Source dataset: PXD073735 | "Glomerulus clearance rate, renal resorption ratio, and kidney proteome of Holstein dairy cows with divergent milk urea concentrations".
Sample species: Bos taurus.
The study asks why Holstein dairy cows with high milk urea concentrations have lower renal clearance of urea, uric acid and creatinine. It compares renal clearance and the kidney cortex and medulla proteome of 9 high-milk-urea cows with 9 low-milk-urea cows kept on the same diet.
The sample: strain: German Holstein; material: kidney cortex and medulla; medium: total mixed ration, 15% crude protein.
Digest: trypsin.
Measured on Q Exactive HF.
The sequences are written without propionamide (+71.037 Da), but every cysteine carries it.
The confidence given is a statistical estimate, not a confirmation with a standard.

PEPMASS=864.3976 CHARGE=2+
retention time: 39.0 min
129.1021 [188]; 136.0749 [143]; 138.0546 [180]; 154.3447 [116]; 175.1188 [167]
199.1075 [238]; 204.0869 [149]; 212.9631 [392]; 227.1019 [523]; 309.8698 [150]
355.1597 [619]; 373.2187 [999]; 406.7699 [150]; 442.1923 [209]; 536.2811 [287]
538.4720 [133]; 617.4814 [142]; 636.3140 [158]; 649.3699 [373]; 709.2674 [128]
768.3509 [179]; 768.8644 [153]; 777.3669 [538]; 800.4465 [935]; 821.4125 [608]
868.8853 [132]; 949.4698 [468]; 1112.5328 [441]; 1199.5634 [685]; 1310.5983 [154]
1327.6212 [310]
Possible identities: {"SSPEQSYQGDLYPTR": "high"}
Molecular formula: C74H110N20O28; Explained intensity: 69%; Cleavages seen: 10 of 14; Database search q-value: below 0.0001; Measured neutral mass: 1726.781 Da
Ion assignments:
136.07	imm Y
175.12	y1
199.11	internal PT
227.10	internal PE
355.16	internal PEQ
373.22	y3
442.19	internal SPEQ
536.28	y4
649.37	y5
768.35	y13-H2O 2+
777.37	y13 2+
821.41	y7
949.47	y8
1112.53	y9
1199.56	y10
1310.60	y11-NH3
1327.62	y11